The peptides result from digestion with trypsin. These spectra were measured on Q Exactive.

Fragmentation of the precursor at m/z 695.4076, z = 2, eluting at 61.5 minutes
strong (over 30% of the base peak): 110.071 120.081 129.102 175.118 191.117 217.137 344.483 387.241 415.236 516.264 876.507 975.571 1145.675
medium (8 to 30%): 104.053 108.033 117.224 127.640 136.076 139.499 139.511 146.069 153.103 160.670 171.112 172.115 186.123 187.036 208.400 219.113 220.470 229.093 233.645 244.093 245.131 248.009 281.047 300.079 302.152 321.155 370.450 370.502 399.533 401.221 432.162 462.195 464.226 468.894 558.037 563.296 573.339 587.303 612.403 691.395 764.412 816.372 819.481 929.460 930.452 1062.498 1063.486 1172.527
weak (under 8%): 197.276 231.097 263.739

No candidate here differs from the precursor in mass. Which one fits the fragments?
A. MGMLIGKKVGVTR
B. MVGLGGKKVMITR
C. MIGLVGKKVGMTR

Choose C, MIGLVGKKVGMTR. Ion matches (b and y): 1 for A, 2 for B and 12 for C.

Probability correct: 99%
Matched peaks: immonium M (104.053) | y1 (175.118) | a2 (217.137) | b2 (245.131) | b3 (302.152) | a4 (387.241) | b4 (415.236) | y4 (464.226) | y5 (563.296) | y11^2+ (573.339) | y6 (691.395) | y7 (819.481) | y8 (876.507) | y9 (975.571) | y11 (1145.675)